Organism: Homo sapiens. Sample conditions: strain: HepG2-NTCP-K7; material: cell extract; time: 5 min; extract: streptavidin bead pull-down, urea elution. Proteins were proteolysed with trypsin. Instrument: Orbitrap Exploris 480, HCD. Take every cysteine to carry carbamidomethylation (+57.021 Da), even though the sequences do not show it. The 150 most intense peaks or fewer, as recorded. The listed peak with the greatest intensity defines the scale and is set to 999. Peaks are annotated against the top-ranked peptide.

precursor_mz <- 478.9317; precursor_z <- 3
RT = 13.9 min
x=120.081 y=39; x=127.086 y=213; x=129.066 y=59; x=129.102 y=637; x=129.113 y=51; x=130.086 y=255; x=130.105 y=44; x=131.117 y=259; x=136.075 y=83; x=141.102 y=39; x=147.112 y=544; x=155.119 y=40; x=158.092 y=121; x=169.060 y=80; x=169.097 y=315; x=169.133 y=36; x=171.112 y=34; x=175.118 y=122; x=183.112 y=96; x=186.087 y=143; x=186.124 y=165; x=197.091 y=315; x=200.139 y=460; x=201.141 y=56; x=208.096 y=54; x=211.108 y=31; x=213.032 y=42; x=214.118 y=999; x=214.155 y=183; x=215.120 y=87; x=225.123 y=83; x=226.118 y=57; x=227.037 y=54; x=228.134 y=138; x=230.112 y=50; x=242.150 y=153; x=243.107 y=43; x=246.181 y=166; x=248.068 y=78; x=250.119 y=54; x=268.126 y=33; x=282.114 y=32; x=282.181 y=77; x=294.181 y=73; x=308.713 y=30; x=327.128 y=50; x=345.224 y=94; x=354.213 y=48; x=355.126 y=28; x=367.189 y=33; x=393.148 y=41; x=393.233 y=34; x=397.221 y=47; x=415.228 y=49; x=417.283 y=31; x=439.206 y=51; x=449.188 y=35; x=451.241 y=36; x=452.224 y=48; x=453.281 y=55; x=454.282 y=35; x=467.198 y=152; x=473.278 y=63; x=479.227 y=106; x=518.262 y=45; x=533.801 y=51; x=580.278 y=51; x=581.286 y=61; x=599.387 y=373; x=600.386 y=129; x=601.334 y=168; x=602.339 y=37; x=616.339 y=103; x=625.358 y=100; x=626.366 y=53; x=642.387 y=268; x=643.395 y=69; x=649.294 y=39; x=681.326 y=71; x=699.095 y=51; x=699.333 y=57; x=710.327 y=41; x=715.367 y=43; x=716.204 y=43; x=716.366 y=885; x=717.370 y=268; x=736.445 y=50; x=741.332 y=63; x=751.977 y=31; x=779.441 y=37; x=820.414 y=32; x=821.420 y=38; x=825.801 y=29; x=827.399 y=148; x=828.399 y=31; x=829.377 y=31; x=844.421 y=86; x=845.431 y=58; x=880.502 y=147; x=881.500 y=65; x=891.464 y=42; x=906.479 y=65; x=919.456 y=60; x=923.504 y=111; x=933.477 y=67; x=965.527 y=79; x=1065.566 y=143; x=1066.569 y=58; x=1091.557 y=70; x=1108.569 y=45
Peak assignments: 214.118 (b2), 129.102 (y1-H2O), 147.112 (y1), 197.091 (b2-NH3), 642.387 (y5), 130.086 (y1-NH3), 246.181 (y2), 186.124 (a2), 923.504 (y8), 625.358 (y5-NH3), 215.120 (b2 iso1), 1091.557 (y10-NH3), 643.395 (y5 iso1), 906.479 (y8-NH3), 626.366 (y5-NH3 iso1), 397.221 (internal PQK[+43.0058]), 1108.569 (y10), 130.105 (y1-H2O iso1), 243.107 (internal GQG), 779.441 (y6), 417.283 (y3)
Proposed sequence: VNIGQGSHPQK[+43.0058]VK 75% / something unlisted 25%
Neutral mass: 1433.773 Da